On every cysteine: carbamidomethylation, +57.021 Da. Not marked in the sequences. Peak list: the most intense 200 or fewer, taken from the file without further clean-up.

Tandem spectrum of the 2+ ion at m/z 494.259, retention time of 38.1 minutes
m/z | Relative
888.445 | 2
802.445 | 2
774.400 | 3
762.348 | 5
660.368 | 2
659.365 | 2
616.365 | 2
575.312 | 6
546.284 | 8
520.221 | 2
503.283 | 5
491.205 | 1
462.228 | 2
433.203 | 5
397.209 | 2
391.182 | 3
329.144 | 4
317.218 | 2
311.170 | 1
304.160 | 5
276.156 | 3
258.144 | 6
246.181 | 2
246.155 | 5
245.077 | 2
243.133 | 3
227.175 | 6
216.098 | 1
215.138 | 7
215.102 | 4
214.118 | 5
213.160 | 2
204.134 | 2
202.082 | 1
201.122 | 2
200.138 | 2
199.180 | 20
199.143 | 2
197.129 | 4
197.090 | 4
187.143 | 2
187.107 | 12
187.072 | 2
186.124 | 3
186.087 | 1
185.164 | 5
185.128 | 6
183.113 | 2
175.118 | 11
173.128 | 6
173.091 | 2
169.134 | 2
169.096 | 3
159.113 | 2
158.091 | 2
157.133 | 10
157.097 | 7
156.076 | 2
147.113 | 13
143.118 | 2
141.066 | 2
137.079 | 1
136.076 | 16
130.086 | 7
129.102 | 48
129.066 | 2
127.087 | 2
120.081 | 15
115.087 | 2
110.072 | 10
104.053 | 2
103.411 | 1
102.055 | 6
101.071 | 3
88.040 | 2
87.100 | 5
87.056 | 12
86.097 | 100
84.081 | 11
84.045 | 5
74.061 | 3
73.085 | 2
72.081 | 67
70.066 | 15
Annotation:
ion	m/z
y_1 +R	175.118
y_2 +E	304.160
y_3 +E	433.203
y_4 +L	546.284
y_5 +L	659.365
y_6 +D	774.400
y_7 +N	888.445
b_2 +VN	214.118
b_3 +D	329.144
y_1-NH3	158.091
b_2-NH3	197.090
a_2	186.124
immonium V	72.081
immonium E-H2O	84.045
immonium L/I	86.097
immonium N	87.056
immonium D	88.040
immonium E	102.055
immonium V 13C	73.085
immonium L/I 13C	87.100
Sequence: VNDLLEER (very strong, 99%)
Mods: none | Elemental formula: C41H70N12O16 | Calculated monoisotopic mass: 986.5033 Da | Intensity explained: 43% | Bond coverage: 7 of 7 | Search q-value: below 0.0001 | Source protein: Cysteinyl-tRNA ligase anticodon binding domain-containing protein (PANT1444_LOCUS10316, A0A7S0EQ48) | Organism: Phaeocystis antarctica | Precursor neutral mass: 986.503 Da | Order taken from the database: none

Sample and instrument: Sample species: Phaeocystis antarctica. The sample was digested using trypsin. These spectra were measured on Q Exactive.